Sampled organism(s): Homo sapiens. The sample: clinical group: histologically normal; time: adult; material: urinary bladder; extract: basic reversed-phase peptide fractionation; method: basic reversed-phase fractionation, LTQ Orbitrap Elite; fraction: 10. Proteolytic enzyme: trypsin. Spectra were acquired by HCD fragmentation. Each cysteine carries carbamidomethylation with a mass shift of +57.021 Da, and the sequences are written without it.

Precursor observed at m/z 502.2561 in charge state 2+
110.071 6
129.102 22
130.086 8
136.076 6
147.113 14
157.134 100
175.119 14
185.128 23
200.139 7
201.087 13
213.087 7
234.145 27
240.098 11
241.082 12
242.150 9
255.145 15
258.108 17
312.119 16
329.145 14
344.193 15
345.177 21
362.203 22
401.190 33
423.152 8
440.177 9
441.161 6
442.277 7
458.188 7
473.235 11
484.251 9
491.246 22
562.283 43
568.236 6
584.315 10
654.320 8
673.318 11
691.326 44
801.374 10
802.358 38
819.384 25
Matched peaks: 147.113 -> y1; 234.145 -> y2; 362.203 -> y3; 491.246 -> y4; 562.283 -> y5; 691.326 -> y6; 819.384 -> y7; 185.128 -> b2; 129.102 -> y1-18; 130.086 -> y1-17; 344.193 -> y3-18; 345.177 -> y3-17; 473.235 -> y4-18; 673.318 -> y6-18; 801.374 -> y7-18; 802.358 -> y7-17; 401.190 -> y7-18(2+); 157.134 -> a2; 201.087 -> int. EA; 240.098 -> int. QE-18; 242.150 -> int. LQ; 258.108 -> int. QE; 329.145 -> int. QEA; 458.188 -> int. QEAE
Potential peptides:
- ALQEAEQSK (99%)
PTMs: none; Molecular formula: C41H70N12O17; Precursor mass error: -0.5 ppm; From protein: E3 ubiquitin-protein ligase TRIM47 (TRIM47, Q96LD4); Species: Homo sapiens; Order not shown by the fragments: A1-L2